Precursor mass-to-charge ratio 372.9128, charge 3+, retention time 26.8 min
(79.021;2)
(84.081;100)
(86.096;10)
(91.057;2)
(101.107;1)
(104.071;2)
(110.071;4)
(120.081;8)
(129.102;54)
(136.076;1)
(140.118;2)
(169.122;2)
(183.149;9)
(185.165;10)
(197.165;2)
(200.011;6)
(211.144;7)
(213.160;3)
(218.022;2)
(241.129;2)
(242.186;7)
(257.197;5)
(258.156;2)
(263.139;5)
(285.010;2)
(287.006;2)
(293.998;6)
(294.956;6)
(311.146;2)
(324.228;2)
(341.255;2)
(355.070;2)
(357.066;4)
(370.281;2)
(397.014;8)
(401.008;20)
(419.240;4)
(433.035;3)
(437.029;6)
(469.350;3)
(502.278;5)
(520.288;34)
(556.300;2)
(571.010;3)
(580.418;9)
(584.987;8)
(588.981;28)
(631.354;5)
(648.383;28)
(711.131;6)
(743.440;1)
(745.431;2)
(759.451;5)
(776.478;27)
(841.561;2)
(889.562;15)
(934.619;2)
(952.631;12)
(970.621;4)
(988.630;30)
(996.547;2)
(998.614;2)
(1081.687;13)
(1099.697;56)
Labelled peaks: y2 +PF at 263.14, y3 +R at 419.24, y4 +T at 520.29, y5 +K at 648.38, y6 +K at 776.48, y7 +I at 889.56, y8 +V at 988.63, b3 +KVI at 341.26, b4 +K at 469.35, y4-H2O at 502.28, y5-NH3 at 631.35, y6-NH3 at 759.45, y8-H2O at 970.62, b2-NH3 at 211.14, b3-NH3 at 324.23, b5-NH3 at 580.42, b8-NH3 at 934.62, a1 at 101.11, internal IKK at 370.28, imm K-NH3 at 84.08, imm L/I at 86.10, imm F at 120.08
Peptide call: KVIKKTRPF, firm
Modified residues: none
Elemental formula: C53H93N15O11
Calculated monoisotopic mass: 1115.7179 Da
Explained intensity: 50%

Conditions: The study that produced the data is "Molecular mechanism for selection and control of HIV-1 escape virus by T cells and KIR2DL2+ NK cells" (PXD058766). The study covers Homo sapiens and Human immunodeficiency virus 1. Experimental condition: strain: CD4.221-C*12:02; material: B lymphoblastoid cells; treatment: HIV-1 NL4-3 PolV472A infection; genotype: virus Pol V472A mutant; time: 3 days post infection; extract: HLA class I peptides (W6/32 immunoprecipitation); fraction: even fraction pool. These peptides were analyzed without prior protease digestion. Note that the instrument was Q Exactive HF.